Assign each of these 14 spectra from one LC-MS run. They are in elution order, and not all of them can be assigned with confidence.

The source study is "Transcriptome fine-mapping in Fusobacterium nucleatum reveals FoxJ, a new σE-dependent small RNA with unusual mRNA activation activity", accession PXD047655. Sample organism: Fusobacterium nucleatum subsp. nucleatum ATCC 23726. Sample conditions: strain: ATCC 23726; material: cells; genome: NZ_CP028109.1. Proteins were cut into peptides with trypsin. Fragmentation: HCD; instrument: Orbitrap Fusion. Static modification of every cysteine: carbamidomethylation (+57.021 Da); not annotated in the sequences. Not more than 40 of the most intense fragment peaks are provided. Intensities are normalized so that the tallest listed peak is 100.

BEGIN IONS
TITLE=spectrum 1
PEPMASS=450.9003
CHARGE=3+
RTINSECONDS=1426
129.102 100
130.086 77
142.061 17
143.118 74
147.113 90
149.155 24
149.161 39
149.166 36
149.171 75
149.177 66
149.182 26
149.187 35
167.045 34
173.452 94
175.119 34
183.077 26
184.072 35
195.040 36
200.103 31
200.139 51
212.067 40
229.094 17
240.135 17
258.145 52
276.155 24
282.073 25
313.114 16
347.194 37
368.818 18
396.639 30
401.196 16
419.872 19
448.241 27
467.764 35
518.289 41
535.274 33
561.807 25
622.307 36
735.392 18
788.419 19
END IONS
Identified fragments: 129.102: y1-H2O; 130.086: y1-NH3; 147.113: y1; 212.067: b2-NH3; 229.094: b2; 258.145: y2-H2O; 276.155: y2; 347.194: y3; 448.241: y4; 467.764: y9^2; 518.289: y10^2; 535.274: y5; 561.807: y11^2; 622.307: y6; 735.392: y7
Top hit: NNSTGK(me)ISSTAEK
Chance of being right: 85%
Alternatives: anything else (15%)
Mods: methylation on K6
Elemental formula: C54H95N17O23
Theoretical neutral mass: 1349.6787 Da
Residues whose order the peaks leave open: G5-K6

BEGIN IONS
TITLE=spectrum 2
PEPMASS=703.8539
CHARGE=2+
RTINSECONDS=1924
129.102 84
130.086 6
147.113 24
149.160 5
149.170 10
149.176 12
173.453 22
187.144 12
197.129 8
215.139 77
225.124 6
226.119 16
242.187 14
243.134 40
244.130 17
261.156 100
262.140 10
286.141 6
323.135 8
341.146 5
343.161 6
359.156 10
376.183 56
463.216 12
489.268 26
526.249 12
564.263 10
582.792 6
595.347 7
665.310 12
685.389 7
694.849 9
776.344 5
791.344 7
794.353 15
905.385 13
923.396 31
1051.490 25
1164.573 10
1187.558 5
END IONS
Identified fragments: 129.102: y1-H2O; 130.086: y1-NH3; 147.113: y1; 215.139: a2; 225.124: b2-H2O; 242.187: IK internal; 243.134: b2; 244.130: y2-NH3; 261.156: y2; 359.156: y3-NH3; 376.183: y3; 463.216: y4; 526.249: y9^2; 564.263: y5; 582.792: y10^2; 595.347: b5-H2O; 665.310: y6; 694.849: precursor-H2O^2; 776.344: y7-H2O; 794.353: y7; 905.385: y8-H2O; 923.396: y8; 1051.490: y9; 1164.573: y10
Top hit: EIIKEETTSN(deam)NK
Chance of being right: 75%
Alternatives: EIIKEETTSNN(deam)K (20%)
Positional isomers that this scan does not fully resolve.

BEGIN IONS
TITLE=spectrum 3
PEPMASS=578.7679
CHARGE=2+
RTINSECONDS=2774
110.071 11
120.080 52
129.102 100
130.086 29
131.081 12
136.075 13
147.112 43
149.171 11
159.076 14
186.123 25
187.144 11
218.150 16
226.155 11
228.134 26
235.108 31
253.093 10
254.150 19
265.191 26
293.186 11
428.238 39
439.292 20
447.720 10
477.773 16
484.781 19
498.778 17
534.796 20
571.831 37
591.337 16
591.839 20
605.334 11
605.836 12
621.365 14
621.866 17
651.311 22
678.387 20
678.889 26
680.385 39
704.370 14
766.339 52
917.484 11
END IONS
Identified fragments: 120.080: imm F; 129.102: y1-H2O; 130.086: y1-NH3; 147.112: y1; 218.150: y2; 235.108: a2; 447.720: y8^2; 651.311: y6; 766.339: y7
Top hit: DFKN(deam)GDNFAK
Chance of being right: 98%
Mods: deamidation on N4
Elemental formula: C51H73N13O18
Theoretical neutral mass: 1155.5197 Da
Residues whose order the peaks leave open: D1-F2, G5-F8

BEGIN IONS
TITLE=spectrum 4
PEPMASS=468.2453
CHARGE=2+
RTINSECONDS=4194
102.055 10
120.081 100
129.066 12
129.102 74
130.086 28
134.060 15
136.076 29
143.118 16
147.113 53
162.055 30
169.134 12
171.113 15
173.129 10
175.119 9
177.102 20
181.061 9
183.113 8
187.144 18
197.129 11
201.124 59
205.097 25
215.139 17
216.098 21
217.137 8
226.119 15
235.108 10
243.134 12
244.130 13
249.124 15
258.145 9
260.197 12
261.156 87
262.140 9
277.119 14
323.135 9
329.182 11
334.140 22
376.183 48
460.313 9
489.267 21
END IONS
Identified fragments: 102.055: imm E; 120.081: imm F; 129.102: y1-H2O; 130.086: y1-NH3; 143.118: a2; 147.113: y1; 171.113: b2; 177.102: GF-CO internal; 205.097: GF internal; 215.139: EI-CO internal; 243.134: EI internal; 244.130: y2-NH3; 249.124: FE-CO internal; 261.156: y2; 277.119: FE internal; 334.140: GFE internal; 376.183: y3; 489.267: y4
Top hit: LGFEIN(deam)NK
Chance of being right: 55%
Alternatives: LGFEINN(deam)K (40%)
Positional isomers that this scan does not fully resolve.

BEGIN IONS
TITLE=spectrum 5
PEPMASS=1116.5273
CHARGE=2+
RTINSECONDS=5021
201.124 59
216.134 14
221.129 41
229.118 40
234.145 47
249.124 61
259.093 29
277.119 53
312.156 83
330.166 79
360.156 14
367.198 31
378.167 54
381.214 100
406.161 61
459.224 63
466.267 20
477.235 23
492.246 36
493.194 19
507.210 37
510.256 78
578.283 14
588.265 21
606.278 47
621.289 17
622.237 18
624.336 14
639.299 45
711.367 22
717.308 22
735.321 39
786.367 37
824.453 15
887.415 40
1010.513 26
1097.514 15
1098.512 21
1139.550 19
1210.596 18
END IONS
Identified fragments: 201.124: b2; 367.198: y3; 466.267: y4; 624.336: y6; 711.367: y7; 824.453: y8; 1010.513: y10; 1139.550: y11; 1210.596: y12
Top hit: LSSTFGANNEAEGELSSAVGYK isolated at M+1
Chance of being right: 80%
Alternatives: anything else (20%)

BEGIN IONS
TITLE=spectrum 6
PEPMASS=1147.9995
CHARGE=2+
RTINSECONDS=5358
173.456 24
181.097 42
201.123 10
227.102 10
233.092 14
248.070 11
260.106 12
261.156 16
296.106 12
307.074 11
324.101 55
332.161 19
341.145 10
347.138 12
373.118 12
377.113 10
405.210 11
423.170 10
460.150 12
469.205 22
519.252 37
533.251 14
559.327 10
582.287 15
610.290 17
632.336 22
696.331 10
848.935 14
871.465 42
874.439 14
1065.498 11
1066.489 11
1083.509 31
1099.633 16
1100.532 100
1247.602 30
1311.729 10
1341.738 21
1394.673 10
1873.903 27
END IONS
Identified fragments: 227.102: PE internal; 248.070: SC internal; 260.106: CV internal; 261.156: y2; 296.106: a2; 324.101: b2; 341.145: PEN internal; 347.138: CVS internal; 377.113: SCE internal; 405.210: y4; 423.170: b3; 469.205: PENQ internal; 519.252: y5; 582.287: PENQL internal; 632.336: y6; 696.331: PENQLN internal; 874.439: y8; 1083.509: y10-NH3; 1100.532: y10; 1247.602: y11; 1394.673: y12
Top hit: YCVSCETFFPENQLNGSNK isolated at M+1
Chance of being right: 99%
Mods: only the fixed ones
Elemental formula: C98H144N26O34S2
Theoretical neutral mass: 2292.9780 Da
Residues whose order the peaks leave open: Y1-C2, S4-T7, P10-E11, N12-Q13, G16-S17, N18-K19

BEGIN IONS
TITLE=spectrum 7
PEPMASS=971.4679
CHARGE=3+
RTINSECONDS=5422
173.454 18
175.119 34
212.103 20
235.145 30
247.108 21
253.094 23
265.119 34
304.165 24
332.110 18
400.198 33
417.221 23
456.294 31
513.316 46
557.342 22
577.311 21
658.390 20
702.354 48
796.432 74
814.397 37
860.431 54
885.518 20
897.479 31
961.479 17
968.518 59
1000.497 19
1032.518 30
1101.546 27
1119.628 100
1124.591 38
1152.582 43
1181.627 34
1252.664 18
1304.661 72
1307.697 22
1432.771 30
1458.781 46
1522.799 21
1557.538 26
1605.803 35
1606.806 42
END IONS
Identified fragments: 175.119: y1; 265.119: a2; 304.165: GVF internal; 332.110: SDE internal; 456.294: y4; 557.342: y5; 885.518: y8; 1119.628: y10; 1307.697: y12; 1522.799: y14
Top hit: EYSDEEVGVFAYTNSTPHNTITPIAR isolated at M+1
Chance of being right: 90%
Mods: none
Elemental formula: C128H191N33O45
Theoretical neutral mass: 2910.3672 Da
Residues whose order the peaks leave open: E1-Y12, T13-N14, S15-T16, P17-H18, N19-I21, P23-A25

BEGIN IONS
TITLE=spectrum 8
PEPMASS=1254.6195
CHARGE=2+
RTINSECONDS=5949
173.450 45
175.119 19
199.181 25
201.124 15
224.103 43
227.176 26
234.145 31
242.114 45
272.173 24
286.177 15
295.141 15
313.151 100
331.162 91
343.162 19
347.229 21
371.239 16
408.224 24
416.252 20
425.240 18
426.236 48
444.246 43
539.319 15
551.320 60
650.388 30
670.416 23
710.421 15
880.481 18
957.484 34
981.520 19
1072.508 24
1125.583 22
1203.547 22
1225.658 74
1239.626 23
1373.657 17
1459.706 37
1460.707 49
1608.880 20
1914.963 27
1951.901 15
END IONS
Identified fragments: 199.181: II-CO internal; 201.124: LS internal; 227.176: II internal; 234.145: y2; 242.114: b3-H2O; 286.177: TAI internal; 313.151: b4-H2O; 331.162: b4; 343.162: IGGD internal; 347.229: y3; 416.252: a5; 426.236: b5-H2O; 444.246: b5; 539.319: b6-H2O; 551.320: y5; 650.388: y6; 880.481: y8; 981.520: y9; 1125.583: y11; 1239.626: y12; 1459.706: y14; 1460.707: y14+i
Top hit: GTTAIIGGDYVGYNGSTTEVGFLSK isolated at M+1
Chance of being right: 85%
Alternatives: anything else (15%)
Mods: none
Elemental formula: C111H171N27O39
Theoretical neutral mass: 2506.2227 Da
Residues whose order the peaks leave open: G1-A4, I6-V11, G12-Y13, G15-S16, T18-E19, G21-F22, S24-K25

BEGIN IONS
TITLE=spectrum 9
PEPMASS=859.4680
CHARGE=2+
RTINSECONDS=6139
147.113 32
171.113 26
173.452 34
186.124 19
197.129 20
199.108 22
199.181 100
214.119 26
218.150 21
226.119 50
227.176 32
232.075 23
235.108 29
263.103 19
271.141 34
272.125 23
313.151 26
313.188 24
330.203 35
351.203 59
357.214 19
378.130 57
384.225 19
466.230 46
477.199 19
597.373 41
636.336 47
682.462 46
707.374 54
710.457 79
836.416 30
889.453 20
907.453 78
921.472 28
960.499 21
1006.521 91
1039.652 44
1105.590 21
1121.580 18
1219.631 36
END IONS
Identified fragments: 147.113: y1; 171.113: VA internal; 186.124: VN-CO internal; 199.181: a2; 214.119: VN internal; 227.176: b2; 271.141: GVN internal; 272.125: N(deam)GV internal; 313.188: VNV internal; 351.203: y3; 384.225: NVVA internal; 466.230: y4; 636.336: y6; 707.374: y7; 836.416: y8; 907.453: y9; 1006.521: y10; 1105.590: y11; 1121.580: b12-NH3; 1219.631: y12
Top hit: LIN(deam)GVNVVAEAGIDGFK isolated at M+1
Chance of being right: 85%
Alternatives: LINGVNVVAEAGIDGFK isolated at M+2 (5%)
The extra dalton could be deamidation or an isotope peak.
Mods: deamidation on N3
Elemental formula: C77H125N19O25
Theoretical neutral mass: 1715.9094 Da
Residues whose order the peaks leave open: N3-V5, G12-I13, G15-F16

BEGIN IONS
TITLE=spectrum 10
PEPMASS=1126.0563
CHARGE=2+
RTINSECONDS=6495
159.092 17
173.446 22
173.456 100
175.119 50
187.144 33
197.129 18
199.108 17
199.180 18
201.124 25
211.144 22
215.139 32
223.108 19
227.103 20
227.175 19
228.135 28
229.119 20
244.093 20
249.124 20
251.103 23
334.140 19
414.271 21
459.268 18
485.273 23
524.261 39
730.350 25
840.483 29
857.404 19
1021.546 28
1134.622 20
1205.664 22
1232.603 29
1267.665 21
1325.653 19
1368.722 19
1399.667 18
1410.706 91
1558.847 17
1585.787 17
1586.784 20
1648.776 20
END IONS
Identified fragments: 201.124: b2; 1585.787: y15; 1586.784: y15+i; 1648.776: b16
Top hit: ISFM(ox)GLPTPNIFAGGENFHGK isolated at M+1
Chance of being right: 40%
Alternatives: anything else (60%)

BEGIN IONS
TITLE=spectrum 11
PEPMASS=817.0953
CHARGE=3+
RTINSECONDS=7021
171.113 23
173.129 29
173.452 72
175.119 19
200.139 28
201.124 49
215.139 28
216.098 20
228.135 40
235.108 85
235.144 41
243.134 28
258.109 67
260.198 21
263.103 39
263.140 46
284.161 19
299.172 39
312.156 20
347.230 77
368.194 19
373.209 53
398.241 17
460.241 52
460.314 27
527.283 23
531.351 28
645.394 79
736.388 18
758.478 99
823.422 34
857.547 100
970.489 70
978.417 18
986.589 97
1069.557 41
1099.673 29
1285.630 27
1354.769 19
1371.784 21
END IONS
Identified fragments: 171.113: AV internal; 173.129: LS-CO internal; 200.139: NL-CO internal; 201.124: LS internal; 215.139: LE-CO internal; 216.098: TN internal; 228.135: NL internal; 243.134: LE internal; 258.109: b3; 260.198: y2; 299.172: INA internal; 347.230: y3; 398.241: VINA internal; 460.314: y4; 531.351: y5; 645.394: y6; 758.478: y7; 857.547: y8; 978.417: b11; 986.589: y9; 1099.673: y10; 1354.769: y13-NH3; 1371.784: y13
Top hit: GAEYSN(deam)GVGAAVGTNLEVINALSLK isolated at M+1
Chance of being right: 90%
Mods: deamidation on N6
Elemental formula: C106H174N28O38
Theoretical neutral mass: 2447.2544 Da
Residues whose order the peaks leave open: G1-E3, Y4-A11, G13-N15, L24-K25

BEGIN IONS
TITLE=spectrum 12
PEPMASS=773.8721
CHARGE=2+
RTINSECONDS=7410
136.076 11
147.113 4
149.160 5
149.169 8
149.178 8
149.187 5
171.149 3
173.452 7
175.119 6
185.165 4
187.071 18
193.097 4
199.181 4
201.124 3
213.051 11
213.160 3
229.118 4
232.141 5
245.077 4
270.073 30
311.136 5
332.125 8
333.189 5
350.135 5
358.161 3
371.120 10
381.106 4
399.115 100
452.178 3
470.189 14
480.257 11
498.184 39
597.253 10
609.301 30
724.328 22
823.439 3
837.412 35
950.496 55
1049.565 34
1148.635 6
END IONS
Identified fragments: 175.119: y1; 185.165: VI-CO internal; 187.071: GE internal; 201.124: EV-CO internal; 213.051: b2; 213.160: VI internal; 229.118: EV internal; 232.141: y2; 245.077: DE internal; 270.073: b3; 333.189: y3; 358.161: IDE internal; 371.120: a4; 381.106: b4-H2O; 399.115: b4; 470.189: a5; 480.257: y4; 498.184: b5; 597.253: b6; 609.301: y5; 724.328: y6; 837.412: y7; 950.496: y8; 1049.565: y9; 1148.635: y10
Top hit: DN(-nh3)GEVVIIDEFTGR
Chance of being right: 75%
Alternatives: anything else (25%)

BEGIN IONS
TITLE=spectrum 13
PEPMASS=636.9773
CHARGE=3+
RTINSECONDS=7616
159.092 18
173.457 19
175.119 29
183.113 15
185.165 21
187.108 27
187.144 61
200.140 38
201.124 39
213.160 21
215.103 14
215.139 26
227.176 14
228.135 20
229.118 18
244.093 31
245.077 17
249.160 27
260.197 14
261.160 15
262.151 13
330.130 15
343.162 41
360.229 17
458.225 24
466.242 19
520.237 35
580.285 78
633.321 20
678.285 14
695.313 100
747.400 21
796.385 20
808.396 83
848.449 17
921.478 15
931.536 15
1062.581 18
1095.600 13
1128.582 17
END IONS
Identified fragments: 159.092: imm W; 175.119: y1; 187.144: a2; 200.140: IN-CO internal; 201.124: EV-CO internal; 215.139: b2; 227.176: II internal; 228.135: IN internal; 229.118: EV internal; 244.093: NE internal; 245.077: DE internal; 262.151: y2; 343.162: NEV internal; 458.225: b4; 466.242: y4; 580.285: y5; 678.285: y6-NH3; 695.313: y6; 808.396: y7; 921.478: y8
Top hit: TINEVWDEIIDNGFSR isolated at M+1
Chance of being right: 99%
Mods: none
Elemental formula: C84H126N22O29
Theoretical neutral mass: 1906.9061 Da
Residues whose order the peaks leave open: T1-I2, N3-E4, V5-E8, G13-F14

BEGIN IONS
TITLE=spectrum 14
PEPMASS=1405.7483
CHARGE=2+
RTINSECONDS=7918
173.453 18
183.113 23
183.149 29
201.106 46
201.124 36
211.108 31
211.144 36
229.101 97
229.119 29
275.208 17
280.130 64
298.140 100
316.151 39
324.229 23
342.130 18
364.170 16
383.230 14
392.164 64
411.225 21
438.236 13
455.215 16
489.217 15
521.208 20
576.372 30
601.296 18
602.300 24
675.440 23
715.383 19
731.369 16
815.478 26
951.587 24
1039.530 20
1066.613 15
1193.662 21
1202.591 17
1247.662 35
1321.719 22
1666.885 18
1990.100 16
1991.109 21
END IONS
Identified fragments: 201.124: a2; 211.108: b2-H2O; 229.119: b2; 275.208: y2; 298.140: b3-H2O; 316.151: b3; 324.229: PIL internal; 392.164: PMY internal; 411.225: b4-H2O; 489.217: PMYP internal; 576.372: y5; 602.300: PMYPI internal; 675.440: y6; 715.383: PMYPIL internal; 951.587: y8; 1066.613: y9; 1666.885: y14; 1990.100: y17; 1991.109: y17+i
Top hit: EVSIPMYPILTQEELDYIVSTIKK isolated at M+1
Chance of being right: 90%
Mods: none
Elemental formula: C129H209N27O40S
Theoretical neutral mass: 2808.4871 Da
Residues whose order the peaks leave open: E1-V2, I4-Y7, P8-L10, T11-L15, Y17-I18, S20-I22